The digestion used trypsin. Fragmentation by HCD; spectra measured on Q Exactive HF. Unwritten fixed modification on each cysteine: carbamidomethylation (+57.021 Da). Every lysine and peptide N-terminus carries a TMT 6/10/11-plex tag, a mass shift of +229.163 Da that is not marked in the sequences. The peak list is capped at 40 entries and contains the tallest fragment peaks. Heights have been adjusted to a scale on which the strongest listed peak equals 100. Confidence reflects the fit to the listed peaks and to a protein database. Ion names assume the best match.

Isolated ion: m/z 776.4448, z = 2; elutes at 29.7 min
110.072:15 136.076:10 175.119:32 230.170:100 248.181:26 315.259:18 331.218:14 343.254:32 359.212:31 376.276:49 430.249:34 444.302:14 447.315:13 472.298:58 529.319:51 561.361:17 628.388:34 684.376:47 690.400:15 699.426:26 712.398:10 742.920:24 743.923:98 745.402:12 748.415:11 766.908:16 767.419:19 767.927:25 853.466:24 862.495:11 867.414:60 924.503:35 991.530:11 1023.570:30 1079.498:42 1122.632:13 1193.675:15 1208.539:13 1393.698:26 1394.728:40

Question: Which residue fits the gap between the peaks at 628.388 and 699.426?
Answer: Gap of 71.038 observed, consistent with residue mass 71.037 for alanine (A).

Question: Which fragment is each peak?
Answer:
376.28: y1
447.32: y2
561.36: y3
690.40: y4
853.47: y5
924.50: y6
1023.57: y7
1122.63: y8
1193.68: y9
359.21: b1
430.25: b2
529.32: b3
628.39: b4
699.43: b5
862.50: b6
991.53: b7
331.22: a1
767.93: precursor-17^2+
136.08: imm Y
230.17: cleaved tag

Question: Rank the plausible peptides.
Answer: EAVVAYENAK
Reliability: 99%

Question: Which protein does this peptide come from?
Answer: WD repeat-containing protein 19 (Wdr19, F1LV01), residues 913 to 922; number of other genes with the same peptide: 1.

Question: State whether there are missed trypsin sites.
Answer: Zero missed sites.

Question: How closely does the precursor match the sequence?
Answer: Error in ppm: +2.6 (calculated m/z 776.4428).

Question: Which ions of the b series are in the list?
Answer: b1, b2, b3, b4, b5, b6 and b7.